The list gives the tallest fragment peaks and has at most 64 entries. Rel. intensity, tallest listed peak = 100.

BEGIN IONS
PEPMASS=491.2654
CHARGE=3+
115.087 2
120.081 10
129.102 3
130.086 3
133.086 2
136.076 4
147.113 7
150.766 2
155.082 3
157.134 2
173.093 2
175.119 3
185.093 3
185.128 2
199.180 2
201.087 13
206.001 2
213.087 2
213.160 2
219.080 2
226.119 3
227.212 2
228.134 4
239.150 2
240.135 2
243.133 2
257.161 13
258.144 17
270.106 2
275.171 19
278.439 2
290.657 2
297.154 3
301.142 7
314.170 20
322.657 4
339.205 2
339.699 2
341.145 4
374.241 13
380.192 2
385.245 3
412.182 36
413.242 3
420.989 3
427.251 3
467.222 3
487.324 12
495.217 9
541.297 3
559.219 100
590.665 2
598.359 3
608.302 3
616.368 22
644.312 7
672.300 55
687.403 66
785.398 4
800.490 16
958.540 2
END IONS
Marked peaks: y1 +K 147.113, y2 +Q 275.171, y3 +V 374.241, y4 +L 487.324, y5 +E 616.368, y6 +A 687.403, y7 +L 800.490, b2 +DP 213.087, b3 +G 270.106, b4 +A 341.145, b5 +A 412.182, b6 +M[+15.9949] 559.219, b7 +I 672.300, y1-H2O 129.102, y1-NH3 130.086, y2-H2O 257.161, y2-NH3 258.144, y5-H2O 598.359, b6-CH4SO 495.217, b7-CH4SO 608.302, a2 185.093, a7 644.312, internal-PG 155.082, internal-LA-CO 157.134, internal-AE-CO 173.093, internal-LA 185.128, internal-AE 201.087, internal-LV 213.160, internal-AM[+15.9949] 219.080, internal-PGA 226.119, internal-VQ 228.134, internal-EL 243.133, internal-PGAA 297.154, internal-LAE 314.170, internal-AELV 413.242
Match: DPGAAM[+15.9949]ILAELVQK
Chance of being right: 0.99
Not ruled out: none
PTMs: oxidation on M6 | Theoretical neutral mass: 1470.7752 Da | Intensity explained: 86% | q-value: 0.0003 | Source protein: methylmalonate-semialdehyde dehydrogenase (CoA acylating) (SMACR_04851, A0A8S8ZY10) | Position in protein: 264-277 | Organism: Sordaria macrospora

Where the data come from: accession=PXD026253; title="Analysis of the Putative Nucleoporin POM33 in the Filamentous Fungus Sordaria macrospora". The sample material stems from Sordaria macrospora. Experimental condition: material: mycelium; medium: biomalt maize medium (BMM), liquid; time: 3 days growth; extract: anti-TagRFP-T pulldown, in-gel tryptic digest. The protease used was trypsin. The spectra were recorded on Q Exactive HF. Fragment m/z values are singly charged equivalents where a charge could be assigned, and as recorded otherwise.